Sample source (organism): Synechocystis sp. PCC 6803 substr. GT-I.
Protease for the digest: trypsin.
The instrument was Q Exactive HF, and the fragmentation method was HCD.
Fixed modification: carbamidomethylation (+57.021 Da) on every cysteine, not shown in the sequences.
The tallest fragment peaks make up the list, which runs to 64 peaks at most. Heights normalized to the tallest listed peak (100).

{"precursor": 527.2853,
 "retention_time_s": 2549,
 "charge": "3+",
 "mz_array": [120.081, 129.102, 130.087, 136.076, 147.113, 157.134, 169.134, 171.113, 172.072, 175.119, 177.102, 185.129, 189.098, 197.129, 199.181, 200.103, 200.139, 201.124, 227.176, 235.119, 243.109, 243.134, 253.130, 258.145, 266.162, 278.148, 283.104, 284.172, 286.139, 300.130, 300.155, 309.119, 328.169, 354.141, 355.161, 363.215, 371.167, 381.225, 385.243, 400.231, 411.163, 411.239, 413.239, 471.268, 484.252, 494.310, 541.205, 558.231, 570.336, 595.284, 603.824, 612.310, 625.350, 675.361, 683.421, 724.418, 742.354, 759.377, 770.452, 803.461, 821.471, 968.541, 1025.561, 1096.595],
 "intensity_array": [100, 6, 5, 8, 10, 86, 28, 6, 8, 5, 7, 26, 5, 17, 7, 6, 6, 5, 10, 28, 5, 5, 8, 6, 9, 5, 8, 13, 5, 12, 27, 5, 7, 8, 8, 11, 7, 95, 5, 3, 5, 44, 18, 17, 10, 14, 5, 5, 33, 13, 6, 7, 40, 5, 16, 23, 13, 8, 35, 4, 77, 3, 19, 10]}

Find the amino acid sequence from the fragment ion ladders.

The precursor is at m/z 527.2853, its charge is 3+, and its neutral mass is 1578.834 Da.

y ladder from the C-terminus, baseline water + proton = 19.018:
y1 147.113: +128.095 = K
y2 284.172: +137.059 = H
y3 381.225: +97.053 = P
y4 494.310: +113.085 = L/I
y5 625.350: +131.040 = M
y6 724.418: +99.068 = V
y7 821.471: +97.053 = P
y8 968.541: +147.070 = F
y9 1025.561: +57.020 = G
y10 1096.595: +71.034 = A
Step from the last y ion to MH+: 483.25 = an unread stretch

The b series is read from the N-terminus and starts from a proton (1.007):
b2 185.129: +184.122 = possibly A + L/I (order not shown)
b(n) 484.252: +299.123 = an unread stretch
b(n) 612.310: +128.058 = possibly Q, or A + G (order not shown)
b(n) 759.377: +147.067 = F

Result: [gap 184.122][gap 299.123]AGFPVMLPHK, incomplete where a mass is shown. I and L are not distinguished.

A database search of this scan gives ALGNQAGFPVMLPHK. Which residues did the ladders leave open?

- AL: calculated 184.121, observed 184.122
- GNQ: calculated 299.123, observed 299.123
The peptide's calculated mass is 1578.834 Da.

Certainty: very strong
Assigned peaks: y1 147.113, y2 284.172, y3 381.225, y4 494.310, y5 625.350, y6 724.418, y7 821.471, y7++ 411.239, y8 968.541, y9 1025.561, y10 1096.595, b2 185.129, b5 484.252, b7 612.310, b8 759.377, y1-H2O 129.102, y1-NH3 130.087, y2-H2O 266.162, y3-H2O 363.215, b7-NH3 595.284, b8-NH3 742.354, a2 157.134, PV-CO internal 169.134, LG internal 171.113, GN internal 172.072, PV internal 197.129, QA internal 200.103, PH internal 235.119, NQ internal 243.109, GNQ internal 300.130, PVM internal 328.169, GNQA internal 371.167, PVMLPH internal 675.361, F immonium 120.081